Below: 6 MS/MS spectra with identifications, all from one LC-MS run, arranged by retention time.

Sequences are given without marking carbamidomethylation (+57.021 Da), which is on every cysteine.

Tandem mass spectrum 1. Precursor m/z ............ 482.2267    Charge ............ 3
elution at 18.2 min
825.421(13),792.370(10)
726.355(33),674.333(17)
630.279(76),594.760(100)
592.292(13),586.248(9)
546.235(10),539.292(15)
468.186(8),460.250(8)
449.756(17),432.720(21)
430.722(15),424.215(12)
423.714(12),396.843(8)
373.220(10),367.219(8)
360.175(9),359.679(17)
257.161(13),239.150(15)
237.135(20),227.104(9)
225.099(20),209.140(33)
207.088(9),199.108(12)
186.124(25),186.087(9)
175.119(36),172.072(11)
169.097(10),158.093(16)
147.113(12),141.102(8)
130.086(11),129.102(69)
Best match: GKAPEEDEEERR
Confidence: 90%
Could also be: none close
Mods: none
Matched intensity: 46%
Bonds covered: 5 of 11
Peak identities: 158.093 [y1-NH3], 169.097 [b2-NH3], 175.119 [y1], 186.124 [b2], 199.108 [int(PE-CO)], 227.104 [int(PE)], 239.150 [b3-H2O], 257.161 [b3], 359.679 [y5++], 396.843 [y9+++], 546.235 [y8++], 586.248 [y9-NH3++], 594.760 [y9++], 630.279 [y10++]

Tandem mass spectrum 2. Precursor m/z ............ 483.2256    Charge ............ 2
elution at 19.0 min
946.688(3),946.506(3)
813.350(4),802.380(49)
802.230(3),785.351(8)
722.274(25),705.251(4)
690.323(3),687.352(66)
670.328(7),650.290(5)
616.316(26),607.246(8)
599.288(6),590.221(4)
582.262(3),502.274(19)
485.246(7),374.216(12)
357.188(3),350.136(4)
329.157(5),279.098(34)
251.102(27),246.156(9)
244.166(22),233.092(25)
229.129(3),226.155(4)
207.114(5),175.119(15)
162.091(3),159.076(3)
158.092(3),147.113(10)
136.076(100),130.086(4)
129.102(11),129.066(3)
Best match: YDANQQAR
Confidence: 99%
Could also be: none close
Mods: none
Matched intensity: 72%
Bonds covered: 7 of 7
Peak identities: 136.076 [imm. Y], 158.092 [y1-NH3], 175.119 [y1], 229.129 [y2-NH3], 246.156 [y2], 251.102 [a2], 279.098 [b2], 350.136 [b3], 357.188 [y3-NH3], 374.216 [y3], 485.246 [y4-NH3], 502.274 [y4], 599.288 [y5-NH3], 616.316 [y5], 670.328 [y6-NH3], 687.352 [y6], 785.351 [y7-NH3], 802.380 [y7]

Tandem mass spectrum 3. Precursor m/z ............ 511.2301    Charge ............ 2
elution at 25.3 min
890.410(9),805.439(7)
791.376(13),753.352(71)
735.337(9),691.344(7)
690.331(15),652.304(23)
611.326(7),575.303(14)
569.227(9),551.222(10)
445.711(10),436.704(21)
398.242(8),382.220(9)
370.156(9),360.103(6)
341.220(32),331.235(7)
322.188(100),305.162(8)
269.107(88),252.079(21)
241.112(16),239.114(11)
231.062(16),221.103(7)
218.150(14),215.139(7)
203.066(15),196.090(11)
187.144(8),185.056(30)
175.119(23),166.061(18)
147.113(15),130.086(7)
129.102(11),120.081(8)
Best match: MHTSQDFR
Confidence: 99%
Could also be: none close
Mods: none
Matched intensity: 57%
Bonds covered: 5 of 7
Peak identities: 120.081 [imm. F], 175.119 [y1], 221.103 [int(HT-H2O)], 239.114 [int(HT)], 241.112 [a2], 269.107 [b2], 305.162 [y2-NH3], 322.188 [y2], 370.156 [b3], 436.704 [y7-H2O++], 445.711 [y7++], 652.304 [y5], 735.337 [y6-H2O], 753.352 [y6], 890.410 [y7]

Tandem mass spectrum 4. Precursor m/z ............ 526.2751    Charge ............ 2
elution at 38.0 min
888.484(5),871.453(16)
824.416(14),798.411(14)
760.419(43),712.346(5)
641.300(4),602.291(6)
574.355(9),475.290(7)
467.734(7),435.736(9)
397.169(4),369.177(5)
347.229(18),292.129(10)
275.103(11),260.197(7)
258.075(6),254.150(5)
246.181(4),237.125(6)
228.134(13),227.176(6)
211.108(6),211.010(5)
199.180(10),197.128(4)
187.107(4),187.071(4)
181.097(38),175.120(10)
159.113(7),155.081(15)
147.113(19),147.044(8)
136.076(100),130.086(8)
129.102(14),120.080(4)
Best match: YQGEVQSLK
Confidence: 99%
Could also be: none close
Mods: none
Matched intensity: 60%
Bonds covered: 7 of 8
Peak identities: 129.102 [y1-H2O], 130.086 [y1-NH3], 136.076 [imm. Y], 147.113 [y1], 187.071 [int(GE)], 228.134 [int(VQ)], 260.197 [y2], 275.103 [b2-NH3], 292.129 [b2], 347.229 [y3], 435.736 [y8-H2O++], 475.290 [y4], 574.355 [y5], 760.419 [y7], 871.453 [y8-NH3], 888.484 [y8]

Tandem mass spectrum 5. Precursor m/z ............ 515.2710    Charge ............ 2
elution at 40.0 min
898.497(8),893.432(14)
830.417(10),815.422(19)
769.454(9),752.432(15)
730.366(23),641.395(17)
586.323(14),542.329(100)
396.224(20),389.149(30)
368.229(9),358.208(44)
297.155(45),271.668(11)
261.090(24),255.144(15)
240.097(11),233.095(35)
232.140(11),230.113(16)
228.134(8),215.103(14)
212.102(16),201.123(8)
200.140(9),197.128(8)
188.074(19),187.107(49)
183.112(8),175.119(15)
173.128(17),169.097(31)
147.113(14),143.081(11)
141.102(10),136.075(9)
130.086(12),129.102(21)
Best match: MEQVPAQVK
Confidence: 99%
Could also be: none close
Mods: none
Matched intensity: 46%
Bonds covered: 5 of 8
Peak identities: 129.102 [y1-H2O], 130.086 [y1-NH3], 147.113 [y1], 233.095 [a2], 261.090 [b2], 271.668 [y5++], 297.155 [int(PAQ)], 389.149 [b3], 396.224 [int(QVPA)], 542.329 [y5], 641.395 [y6], 752.432 [y7-NH3], 769.454 [y7], 898.497 [y8]

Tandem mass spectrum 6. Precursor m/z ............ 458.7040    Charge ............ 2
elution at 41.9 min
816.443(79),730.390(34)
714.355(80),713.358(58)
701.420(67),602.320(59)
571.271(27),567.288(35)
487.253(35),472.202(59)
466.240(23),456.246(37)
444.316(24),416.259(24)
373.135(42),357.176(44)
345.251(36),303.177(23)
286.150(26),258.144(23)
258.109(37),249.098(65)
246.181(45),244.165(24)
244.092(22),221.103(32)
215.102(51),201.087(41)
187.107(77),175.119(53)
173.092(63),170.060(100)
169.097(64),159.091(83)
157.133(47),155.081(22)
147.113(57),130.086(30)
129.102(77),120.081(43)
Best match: (pyro)-QHMFNEK
Confidence: 90%
Could also be: none close
Mods: cyclisation to pyroglutamate on the N-terminus
Matched intensity: 17%
Bonds covered: 2 of 6
Peak identities: 120.081 [imm. F], 129.102 [y1-H2O], 130.086 [y1-NH3], 147.113 [y1], 221.103 [a2], 249.098 [b2], 258.144 [y2-H2O]

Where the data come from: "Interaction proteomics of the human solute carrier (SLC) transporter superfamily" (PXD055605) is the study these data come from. This one is from Homo sapiens. Affinity purification–mass spectrometry map of protein interactors for about 400 human solute carrier transporters, each expressed as a doxycycline-inducible strep-HA-tagged bait in HEK 293 cells. This subset holds two biological replicate pulldowns of a single bait, SLC15A3. Proteins were cut into peptides with trypsin. Recorded with HCD fragmentation (instrument: Q Exactive).